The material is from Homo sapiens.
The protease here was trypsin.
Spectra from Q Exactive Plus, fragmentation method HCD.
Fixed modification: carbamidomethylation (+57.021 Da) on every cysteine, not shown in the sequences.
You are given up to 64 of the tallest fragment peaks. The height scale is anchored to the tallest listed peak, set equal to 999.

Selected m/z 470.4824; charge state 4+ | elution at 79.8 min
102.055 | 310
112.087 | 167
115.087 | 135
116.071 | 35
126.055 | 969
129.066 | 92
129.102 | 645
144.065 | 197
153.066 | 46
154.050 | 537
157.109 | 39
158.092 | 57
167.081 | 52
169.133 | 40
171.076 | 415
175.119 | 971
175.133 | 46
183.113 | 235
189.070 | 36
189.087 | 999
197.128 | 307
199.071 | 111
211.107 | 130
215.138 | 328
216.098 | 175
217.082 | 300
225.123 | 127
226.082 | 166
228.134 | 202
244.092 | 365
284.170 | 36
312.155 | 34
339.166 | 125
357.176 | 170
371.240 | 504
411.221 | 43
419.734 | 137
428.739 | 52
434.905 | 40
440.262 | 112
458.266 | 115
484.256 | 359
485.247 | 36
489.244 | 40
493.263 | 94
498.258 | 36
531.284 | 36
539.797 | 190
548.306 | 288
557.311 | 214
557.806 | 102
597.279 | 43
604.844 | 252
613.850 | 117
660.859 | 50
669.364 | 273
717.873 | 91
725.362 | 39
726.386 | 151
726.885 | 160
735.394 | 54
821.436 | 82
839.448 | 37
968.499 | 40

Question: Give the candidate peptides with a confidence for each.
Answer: SELNEIKENQRS[Phospho]PVR
Est. probability: 85%
Alternative assignments: S[Phospho]ELNEIKENQRSPVR 10%
The fragments leave the site open.

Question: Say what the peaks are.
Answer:
102.055  imm(E)
112.087  imm(R-17)
157.109  y1-18
158.092  y1-17
175.119  y1
189.087  a2
199.071  b2-18
217.082  b2
312.155  b3-18
339.166  y5-17^2
357.176  int(ELN)
371.240  y3
419.734  y7-98^2
440.262  y4-98
484.256  y8-98^2
548.306  y9-98^2
604.844  y10-98^2
669.364  y11-98^2
726.386  y12-98^2
726.885  y12-98^2+i

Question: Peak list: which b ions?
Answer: b2.

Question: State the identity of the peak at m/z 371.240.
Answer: You are looking at y3 at m/z 371.240, which corresponds to the last 3 residues (PVR), charge 1+.

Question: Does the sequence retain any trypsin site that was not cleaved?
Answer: 2 found, after K7 and R11.